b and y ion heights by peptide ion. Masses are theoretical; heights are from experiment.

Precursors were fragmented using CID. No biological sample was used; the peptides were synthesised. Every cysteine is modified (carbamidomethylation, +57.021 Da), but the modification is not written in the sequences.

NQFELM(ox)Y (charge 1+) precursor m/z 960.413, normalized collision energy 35
329.117 6 y2
390.177 12 b3
442.201 13 y3
519.220 29 b4
571.243 4 y4
632.304 39 b5
718.312 33 y5
779.339 100 b6
846.370 9 y6

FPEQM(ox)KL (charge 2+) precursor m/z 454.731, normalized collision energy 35
132.102 9 y1
245.128 27 b2
260.197 52 y2
332.670 9 y5++
374.171 9 b3
381.197 100 y6++
389.184 55 b6++
407.232 6 y3
502.230 2 b4
535.291 5 y4
649.265 76 b5
664.333 56 y5
761.386 32 y6
777.360 27 b6

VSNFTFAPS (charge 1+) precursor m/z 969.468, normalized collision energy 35
549.267 2 b5
669.324 1 y6
696.335 19 b6
767.372 100 b7
783.367 1 y7
864.425 2 b8

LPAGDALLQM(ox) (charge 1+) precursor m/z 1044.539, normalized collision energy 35
294.112 1 y2
339.203 2 b4
407.196 7 y3
454.230 12 b5
520.280 7 y4
525.267 24 b6
591.317 11 y5
638.351 62 b7
706.344 7 y6
751.435 66 b8
763.365 11 y7
834.403 12 y8
879.493 100 b9
931.455 13 y9

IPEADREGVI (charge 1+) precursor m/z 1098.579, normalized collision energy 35
526.251 3 b5
573.336 100 y5
688.362 5 y6
759.400 51 y7
811.394 16 b7
888.442 31 y8
985.495 4 y9

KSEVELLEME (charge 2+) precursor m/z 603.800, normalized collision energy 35
279.101 37 y2
343.690 1 b6++
345.177 2 b3
400.232 1 b7++
408.144 19 y3
444.245 12 b4
464.753 6 b8++
521.228 23 y4
530.273 17 b9++
573.288 16 b5
634.312 13 y5
686.372 28 b6
763.354 11 y6
799.456 66 b7
862.423 3 y7
928.499 100 b8
1059.539 49 b9

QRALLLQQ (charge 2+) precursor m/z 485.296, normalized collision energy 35
147.076 19 y1
275.135 32 y2
285.167 10 b2
348.232 7 b6++
356.204 7 b3
388.219 43 y3
412.261 38 b7++
421.266 4 y7++
469.288 36 b4
501.303 19 y4
582.372 56 b5
614.387 3 y5
685.424 10 y6
695.456 81 b6
823.515 100 b7
841.525 8 y7

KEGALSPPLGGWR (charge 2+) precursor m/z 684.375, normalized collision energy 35
258.145 8 b2
315.166 2 b3
342.190 1 b7++
343.193 3 y6++
386.203 4 b4
390.716 3 b8++
391.719 4 y7++
418.220 2 y3
475.241 5 y4
491.777 1 y9++
499.287 17 b5
504.280 1 b11++
527.296 3 y10++
555.806 3 y11++
586.320 27 b6
588.325 4 y5
597.319 4 b12++
620.328 16 y12++
780.425 2 b8
782.431 100 y7
869.463 78 y8
893.509 4 b9
950.531 2 b10
982.547 22 y9
1007.552 1 b11
1053.584 4 y10
1110.605 21 y11
1193.631 7 b12
1239.648 19 y12

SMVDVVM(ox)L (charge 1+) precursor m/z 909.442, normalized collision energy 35
279.137 6 y2
318.148 1 b3
378.206 32 y3
433.175 7 b4
477.274 7 y4
532.244 31 b5
592.301 15 y5
631.312 69 b6
691.370 17 y6
778.347 100 b7
822.410 5 y7

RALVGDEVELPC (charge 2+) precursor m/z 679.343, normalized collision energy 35
276.101 62 y2
389.185 8 y3
485.254 1 b9++
518.228 2 y4
541.796 3 b10++
590.322 7 b11++
612.346 1 b6
617.296 1 y5
741.389 2 b7
840.457 5 b8
969.500 12 b9
1082.584 100 b10

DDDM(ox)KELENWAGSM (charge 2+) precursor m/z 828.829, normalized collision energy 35
237.090 2 y2
294.112 9 y3
346.088 6 b3
365.149 12 y4
432.176 3 b7++
493.124 8 b4
496.698 4 b8++
551.228 26 y5
553.719 4 b9++
582.771 6 y10++
621.218 9 b5
646.759 16 b10++
656.289 11 y11++
665.271 50 y6
682.277 37 b11++
710.788 17 b12++
713.802 21 y12++
750.261 51 b6
754.304 100 b13++
771.316 34 y13++
794.314 36 y7
863.345 55 b7
907.398 19 y8
992.388 77 b8
1036.440 11 y9
1106.431 35 b9
1164.535 8 y10
1292.510 46 b10
1311.571 3 y11
1363.547 43 b11
1420.568 9 b12
1507.601 1 b13